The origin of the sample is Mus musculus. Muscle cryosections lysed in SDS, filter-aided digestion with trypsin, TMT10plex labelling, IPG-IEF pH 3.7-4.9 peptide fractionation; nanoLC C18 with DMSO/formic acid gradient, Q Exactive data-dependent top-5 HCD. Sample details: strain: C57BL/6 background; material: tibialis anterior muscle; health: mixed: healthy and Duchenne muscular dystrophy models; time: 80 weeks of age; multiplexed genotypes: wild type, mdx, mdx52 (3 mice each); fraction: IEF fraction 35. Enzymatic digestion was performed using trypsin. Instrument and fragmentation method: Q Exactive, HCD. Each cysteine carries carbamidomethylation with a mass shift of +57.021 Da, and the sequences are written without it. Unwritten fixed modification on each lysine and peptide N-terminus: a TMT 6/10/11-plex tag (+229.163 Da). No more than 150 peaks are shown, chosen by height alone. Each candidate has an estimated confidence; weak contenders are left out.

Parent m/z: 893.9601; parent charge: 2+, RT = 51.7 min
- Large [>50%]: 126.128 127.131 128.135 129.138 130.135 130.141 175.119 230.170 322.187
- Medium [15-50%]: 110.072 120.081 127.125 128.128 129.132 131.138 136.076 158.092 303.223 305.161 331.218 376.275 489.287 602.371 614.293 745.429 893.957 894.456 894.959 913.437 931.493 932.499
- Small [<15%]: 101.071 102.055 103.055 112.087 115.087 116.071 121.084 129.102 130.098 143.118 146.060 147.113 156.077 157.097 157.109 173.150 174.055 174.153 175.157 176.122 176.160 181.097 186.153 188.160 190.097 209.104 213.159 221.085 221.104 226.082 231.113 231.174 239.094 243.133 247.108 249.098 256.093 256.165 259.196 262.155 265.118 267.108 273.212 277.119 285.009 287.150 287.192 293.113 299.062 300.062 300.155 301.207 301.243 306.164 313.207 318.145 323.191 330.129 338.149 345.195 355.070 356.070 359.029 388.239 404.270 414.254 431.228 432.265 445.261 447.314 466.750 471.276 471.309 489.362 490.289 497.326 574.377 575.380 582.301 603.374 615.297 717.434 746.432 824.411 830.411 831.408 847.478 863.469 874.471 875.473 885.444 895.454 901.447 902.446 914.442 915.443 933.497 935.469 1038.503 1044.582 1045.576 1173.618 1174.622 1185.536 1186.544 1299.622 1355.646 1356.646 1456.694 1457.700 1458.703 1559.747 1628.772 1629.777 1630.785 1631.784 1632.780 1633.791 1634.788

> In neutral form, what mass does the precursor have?
1785.906 Da, the result of (m/z minus 1.00728) times 2.

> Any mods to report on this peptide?
Affirmative: methylation on E5.

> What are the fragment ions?
175.119: y1 +R, 322.187: y2 +F, 614.293: y4 +YE, 913.437: y7 +GIE, 1185.536: y9 +E[+14.0157]E, 1355.646: y11 +GL, 1456.694: y12 +T, 331.218: b1 +T, 432.265: b2 +T, 489.287: b3 +G, 602.371: b4 +L, 745.429: b5 +E[+14.0157], 874.471: b6 +E, 931.493: b7 +G, 1044.582: b8 +I, 1173.618: b9 +E, 157.109: y1-H2O, 158.092: y1-NH3, 305.161: y2-NH3, 414.254: b2-H2O, 471.276: b3-H2O, 303.223: a1, 404.270: a2, 574.377: a4, 717.434: a5, 885.444: precursor-NH3^2, 893.957: precursor^2, 243.133: int IE, 265.118: int EY-CO, 277.119: int EF, 293.113: int EY, 300.155: int EGI, 330.129: int E[+14.0157]EG, 102.055: Imm-E, 112.087: Imm-R-NH3, 120.081: Imm-F, 136.076: Imm-Y, 230.170: whole tag, 126.128: reporter ion, 127.125: reporter ion, 127.131: reporter ion, 128.128: reporter ion, 128.135: reporter ion, 129.132: reporter ion, 129.138: reporter ion, 130.135: reporter ion, 130.141: reporter ion, 131.138: reporter ion, 121.084: Imm-F iso1, 176.122: y1 iso1, 231.174: whole tag iso1, 306.164: y2-NH3 iso1, 323.191: y2 iso1, 490.289: b3 iso1, 575.380: a4 iso1, 603.374: b4 iso1, 615.297: y4 iso1, 746.432: b5 iso1, 875.473: b6 iso1, 894.456: precursor^2 iso1, 894.959: precursor^2 iso2, 895.454: precursor^2 iso3, 914.442: y7 iso1, 915.443: y7 iso2, 932.499: b7 iso1, 933.497: b7 iso2, 1174.622: b9 iso1, 1186.544: y9 iso1, 1356.646: y11 iso1

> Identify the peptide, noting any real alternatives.
TTGLE[+14.0157]EGIEYEFR
P(correct): 85%

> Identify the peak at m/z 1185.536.
m/z 1185.536 is assigned as y9, that is, the last 9 residues (EEGIEYEFR), charge 1+.

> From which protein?
Titin (Ttn, A2ASS6), residues 24191 to 24203.

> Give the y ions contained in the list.
y1, y2, y4, y7, y9, y11 and y12.

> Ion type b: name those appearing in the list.
b1, b2, b3, b4, b5, b6, b7, b8 and b9.